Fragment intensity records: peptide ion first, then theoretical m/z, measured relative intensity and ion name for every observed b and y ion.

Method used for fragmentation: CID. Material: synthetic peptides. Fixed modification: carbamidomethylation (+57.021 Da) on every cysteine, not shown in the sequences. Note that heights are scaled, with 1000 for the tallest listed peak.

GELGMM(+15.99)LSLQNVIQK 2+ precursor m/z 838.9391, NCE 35
- 275.171 80 = y2
- 300.155 20 = b3
- 388.255 300 = y3
- 487.324 90 = y4
- 488.217 40 = b5
- 521.816 20 = y9^2
- 601.367 290 = y5
- 635.253 120 = b6
- 660.854 120 = y11^2
- 689.365 150 = y12^2
- 729.425 410 = y6
- 745.907 380 = y13^2
- 748.337 320 = b7
- 810.428 230 = y14^2
- 842.509 40 = y7
- 929.541 1000 = y8
- 948.453 170 = b9
- 1042.625 380 = y9
- 1076.511 170 = b10
- 1189.661 20 = y10
- 1190.554 90 = b11
- 1289.623 380 = b12
- 1320.701 60 = y11
- 1377.723 70 = y12
- 1402.707 190 = b13
- 1530.766 170 = b14

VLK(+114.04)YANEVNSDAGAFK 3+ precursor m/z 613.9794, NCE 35
- 213.160 90 = b2
- 294.181 40 = y2
- 365.218 10 = y3
- 402.224 10 = b6^2
- 405.193 100 = y8^2
- 422.240 40 = y4
- 455.298 180 = b3
- 466.745 120 = b7^2
- 493.277 180 = y5
- 516.280 340 = b8^2
- 519.249 30 = y10^2
- 573.301 70 = b9^2
- 576.270 80 = y11^2
- 608.304 80 = y6
- 674.331 60 = b11^2
- 689.398 70 = b5
- 693.320 120 = y13^2
- 695.336 200 = y7
- 709.849 20 = b12^2
- 773.878 50 = b14^2
- 803.441 40 = b6
- 809.379 850 = y8
- 814.389 1000 = y14^2
- 847.413 20 = b15^2
- 870.931 50 = y15^2
- 908.447 70 = y9
- 932.484 180 = b7
- 1031.552 60 = b8
- 1037.490 10 = y10

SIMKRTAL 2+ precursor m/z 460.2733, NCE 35
- 201.123 210 = b2
- 203.139 20 = y2
- 294.695 50 = y5^2
- 304.187 30 = y3
- 308.684 30 = b5^2
- 332.164 20 = b3
- 359.207 40 = b6^2
- 360.215 1000 = y6^2
- 394.726 240 = b7^2
- 416.757 150 = y7^2
- 588.383 640 = y5
- 616.360 50 = b5
- 717.408 20 = b6
- 719.423 950 = y6
- 788.445 50 = b7

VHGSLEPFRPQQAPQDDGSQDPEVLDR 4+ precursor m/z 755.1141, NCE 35
- 237.135 20 = b2
- 290.146 130 = y2
- 341.851 20 = b9^3
- 364.701 320 = y6^2
- 403.230 300 = y3
- 422.214 80 = y7^2
- 483.253 10 = b13^3
- 486.243 100 = y8^2
- 494.272 20 = b5
- 502.298 150 = y4
- 512.272 100 = b9^2
- 529.759 40 = y9^2
- 558.270 90 = y10^2
- 615.784 60 = y11^2
- 623.315 80 = b6
- 624.828 100 = b11^2
- 631.341 60 = y5
- 653.982 140 = b18^3
- 673.297 50 = y12^2
- 682.992 320 = b19^3
- 688.857 310 = b12^2
- 717.674 20 = y19^3
- 720.367 80 = b7
- 724.376 1000 = b13^2
- 725.679 420 = b20^3
- 728.394 1000 = y6
- 737.326 190 = y13^2
- 764.021 20 = b21^3
- 772.902 20 = b14^2
- 785.853 60 = y14^2
- 796.372 20 = b22^3
- 799.047 10 = y21^3
- 821.371 20 = y15^2
- 836.931 380 = b15^2
- 839.386 10 = b23^3
- 843.421 830 = y7
- 867.436 80 = b8
- 872.409 470 = b24^3
- 885.400 20 = y16^2
- 894.445 200 = b16^2
- 910.104 260 = b25^3
- 927.774 40 = y25^3
- 948.446 170 = b26^3
- 949.430 70 = y17^2
- 951.958 230 = b17^2
- 971.479 290 = y8
- 973.460 50 = y26^3
- 980.469 170 = b18^2
- 997.956 30 = y18^2
- 1023.985 260 = b19^2
- 1058.511 40 = y9
- 1088.014 100 = b20^2
- 1115.533 40 = y10
- 1145.528 140 = b21^2
- 1230.560 10 = y11
- 1258.575 40 = b23^2

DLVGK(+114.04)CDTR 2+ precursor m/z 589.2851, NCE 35
- 175.119 20 = y1
- 229.118 250 = b2
- 276.167 130 = y2
- 328.187 100 = b3
- 385.208 30 = b4
- 391.194 70 = y3
- 397.185 70 = y5^2
- 425.695 240 = y6^2
- 451.705 30 = b7^2
- 475.230 1000 = y7^2
- 502.229 50 = b8^2
- 531.772 380 = y8^2
- 551.224 320 = y4
- 627.346 120 = b5
- 787.377 30 = b6
- 793.362 110 = y5
- 850.384 940 = y6
- 902.404 120 = b7
- 949.452 120 = y7
- 1003.451 40 = b8

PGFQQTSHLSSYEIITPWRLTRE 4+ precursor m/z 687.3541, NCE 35
- 302.150 10 = b3
- 430.208 30 = b4
- 442.206 150 = b8^2
- 479.267 30 = y7^2
- 498.749 130 = b9^2
- 518.293 10 = y4
- 529.791 50 = y8^2
- 542.265 80 = b10^2
- 558.267 30 = b5
- 586.333 110 = y9^2
- 642.875 310 = y10^2
- 659.315 30 = b6
- 667.690 130 = y16^3
- 674.394 20 = y5
- 707.396 230 = y11^2
- 730.383 50 = y18^3
- 731.833 100 = b13^2
- 743.708 20 = b19^3
- 746.347 30 = b7
- 773.069 30 = y19^3
- 788.376 40 = b14^2
- 788.928 290 = y12^2
- 815.756 50 = y20^3
- 832.444 340 = y13^2
- 844.918 20 = b15^2
- 860.474 20 = y6
- 864.778 190 = y21^3
- 867.119 150 = b22^3
- 875.960 1000 = y14^2
- 883.406 390 = b8
- 895.441 10 = b16^2
- 932.502 470 = y15^2
- 957.526 30 = y7
- 996.490 10 = b9
- 1001.031 70 = y16^2
- 1044.547 50 = y17^2
- 1095.071 40 = y18^2
- 1159.100 20 = y19^2

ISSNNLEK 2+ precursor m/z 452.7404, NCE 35
- 147.113 30 = y1
- 201.123 280 = b2
- 276.155 40 = y2
- 352.682 30 = y6^2
- 389.239 20 = y3
- 396.198 30 = y7^2
- 402.198 10 = b4
- 503.282 20 = y4
- 516.241 10 = b5
- 617.325 60 = y5
- 629.325 20 = b6
- 704.357 1000 = y6
- 758.368 40 = b7
- 791.389 510 = y7

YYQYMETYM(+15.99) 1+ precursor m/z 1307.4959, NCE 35
- 430.164 14 = y3
- 455.193 85 = b3
- 559.207 85 = y4
- 618.256 183 = b4
- 690.247 155 = y5
- 749.296 211 = b5
- 853.311 197 = y6
- 878.339 507 = b6
- 979.387 620 = b7
- 981.369 169 = y7
- 1142.450 1000 = b8
- 1144.433 28 = y8

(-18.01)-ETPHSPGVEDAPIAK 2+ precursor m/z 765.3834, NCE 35
- 428.287 110 = y4
- 447.199 180 = b4
- 498.772 20 = y10^2
- 499.324 320 = y5
- 516.225 110 = b10^2
- 534.231 470 = b5
- 542.288 10 = y11^2
- 551.744 30 = b11^2
- 600.270 20 = b12^2
- 610.817 10 = y12^2
- 614.351 50 = y6
- 659.344 160 = y13^2
- 688.305 20 = b7
- 743.393 90 = y7
- 787.373 70 = b8
- 842.462 20 = y8
- 899.483 70 = y9
- 916.416 40 = b9
- 996.536 1000 = y10
- 1031.443 300 = b10
- 1083.568 240 = y11
- 1102.480 170 = b11
- 1220.627 20 = y12
- 1312.617 60 = b13
- 1383.654 60 = b14

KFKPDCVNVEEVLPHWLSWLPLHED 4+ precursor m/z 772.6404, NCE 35
- 259.464 20 = b6^3
- 276.171 50 = b2
- 305.645 30 = y5^2
- 308.676 10 = b5^2
- 362.187 10 = y6^2
- 400.146 100 = y3
- 404.266 60 = b3
- 438.226 50 = b7^2
- 449.552 10 = b11^3
- 455.227 20 = y7^2
- 478.238 30 = y11^3
- 495.247 80 = b8^2
- 501.318 20 = b4
- 513.230 30 = y4
- 544.781 240 = b9^2
- 555.285 20 = y9^2
- 598.307 220 = b15^3
- 609.303 80 = b10^2
- 610.283 1000 = y5
- 616.345 80 = b5
- 624.321 10 = y15^3
- 648.325 60 = y10^2
- 660.333 170 = b16^3
- 667.335 30 = y16^3
- 673.824 180 = b11^2
- 698.028 270 = b17^3
- 700.358 100 = y17^3
- 716.854 260 = y11^2
- 723.367 460 = y6
- 727.038 160 = b18^3
- 738.372 20 = y18^3
- 776.376 10 = b6
- 779.900 190 = b13^2
- 789.065 140 = b19^3
- 821.922 220 = y13^2
- 824.739 10 = y20^3
- 826.759 210 = b20^3
- 828.427 60 = b14^2
- 859.110 60 = b21^3
- 863.081 30 = y21^3
- 871.457 270 = y14^2
- 875.444 130 = b7
- 895.432 220 = y22^3
- 896.956 220 = b15^2
- 909.446 150 = y7
- 935.978 410 = y15^2
- 938.130 60 = y23^3
- 942.491 150 = b23^3
- 987.153 400 = y24^3
- 989.487 90 = b8
- 989.996 90 = b16^2
- 996.479 370 = y8
- 1000.499 830 = y16^2
- 1046.538 100 = b17^2
- 1050.033 250 = y17^2
- 1088.556 50 = b9
- 1090.054 110 = b18^2
- 1107.055 250 = y18^2
- 1109.563 220 = y9
- 1156.589 20 = y19^2
- 1183.094 290 = b19^2
- 1217.598 10 = b10
- 1236.604 10 = y20^2
- 1239.636 100 = b20^2
- 1295.642 90 = y10
- 1342.644 50 = y22^2
- 1344.704 30 = b22^2
- 1529.754 50 = y12

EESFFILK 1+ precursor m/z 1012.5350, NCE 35
- 346.124 150 = b3
- 373.281 270 = y3
- 493.193 360 = b4
- 520.349 390 = y4
- 640.261 330 = b5
- 667.418 280 = y5
- 753.345 620 = b6
- 754.450 1000 = y6
- 866.429 250 = b7
- 883.492 230 = y7

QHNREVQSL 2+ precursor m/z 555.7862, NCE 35
- 219.134 750 = y2
- 347.193 500 = y3
- 446.261 1000 = y4
- 490.239 750 = b8^2
- 764.380 250 = b6
- 845.448 500 = y7

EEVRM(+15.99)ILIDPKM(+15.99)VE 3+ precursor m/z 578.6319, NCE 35
- 247.129 60 = y2
- 261.633 20 = y4^2
- 310.160 100 = y5^2
- 358.161 20 = b3
- 367.673 70 = y6^2
- 387.694 50 = b6^2
- 394.164 10 = y3
- 424.215 90 = y7^2
- 444.236 350 = b7^2
- 480.757 50 = y8^2
- 500.778 300 = b8^2
- 514.262 160 = b4
- 522.259 300 = y4
- 537.299 40 = y9^2
- 558.292 300 = b9^2
- 606.818 20 = b10^2
- 610.817 10 = y10^2
- 619.312 480 = y5
- 661.297 30 = b5
- 670.866 60 = b11^2
- 688.867 50 = y11^2
- 734.339 360 = y6
- 738.402 80 = y12^2
- 744.383 380 = b12^2
- 774.381 100 = b6
- 793.918 1000 = b13^2
- 802.923 280 = y13^2
- 847.423 360 = y7
- 887.466 130 = b7
- 960.507 40 = y8
- 1000.550 50 = b8
- 1115.577 40 = b9

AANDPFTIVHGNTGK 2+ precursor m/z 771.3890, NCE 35
- 305.182 30 = y3
- 372.151 170 = b4
- 419.225 30 = y4
- 463.756 20 = y9^2
- 469.204 10 = b5
- 476.246 260 = y5
- 537.291 30 = y10^2
- 585.817 1000 = y11^2
- 613.305 500 = y6
- 616.273 70 = b6
- 643.330 150 = y12^2
- 698.336 20 = b14^2
- 700.352 280 = y13^2
- 712.374 470 = y7
- 717.320 90 = b7
- 735.870 70 = y14^2
- 825.458 230 = y8
- 830.404 140 = b8
- 926.505 250 = y9
- 929.473 120 = b9
- 1066.532 250 = b10
- 1073.574 110 = y10
- 1123.553 30 = b11
- 1170.627 870 = y11
- 1237.596 50 = b12
- 1285.654 50 = y12
- 1338.644 40 = b13
- 1395.665 30 = b14